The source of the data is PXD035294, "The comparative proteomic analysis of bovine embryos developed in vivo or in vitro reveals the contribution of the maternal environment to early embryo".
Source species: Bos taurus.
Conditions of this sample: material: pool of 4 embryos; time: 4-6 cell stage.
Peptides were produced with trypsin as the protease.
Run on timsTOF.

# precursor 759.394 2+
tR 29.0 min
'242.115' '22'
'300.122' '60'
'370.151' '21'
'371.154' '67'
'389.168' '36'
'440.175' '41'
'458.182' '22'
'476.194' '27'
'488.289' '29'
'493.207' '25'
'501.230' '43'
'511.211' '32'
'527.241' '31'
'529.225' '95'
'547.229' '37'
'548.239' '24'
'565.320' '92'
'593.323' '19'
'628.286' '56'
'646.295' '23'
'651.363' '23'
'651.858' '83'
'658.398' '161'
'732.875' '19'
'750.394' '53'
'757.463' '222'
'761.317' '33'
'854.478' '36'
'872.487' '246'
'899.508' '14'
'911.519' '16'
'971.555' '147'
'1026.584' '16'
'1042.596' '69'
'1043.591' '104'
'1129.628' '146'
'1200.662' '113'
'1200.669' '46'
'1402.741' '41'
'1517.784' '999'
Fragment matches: y4 (488.289); y6 +GL (658.398); y7 +V (757.463); y8 +D (872.487); y9 +V (971.555); y10 +A (1042.596); y11 +S (1129.628); y11²⁺ (565.320); y12 +A (1200.669); y13²⁺ +T (651.363); y14 +T (1402.741); b4 (389.168); b5 +S (476.194); b6 +A (547.229); b7 +V (646.295); b8 +D (761.317); y8-H2O (854.478); b3-H2O (300.122); b4-H2O (371.154); b5-H2O (458.182); b6-H2O (529.225); b7-H2O (628.286); precursor-H2O²⁺ (750.394); precursor (1517.784)
Best hit: DTTASAVDVGLRQGK
Confidence: confident
Modifications: none; Chemical formula: C62H108N20O24; Monoisotopic mass: 1516.7845 Da; Intensity explained: 82%; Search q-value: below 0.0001; Precursor neutral mass: 1516.773 Da; Order not shown by the fragments: G10-L11, R12-K15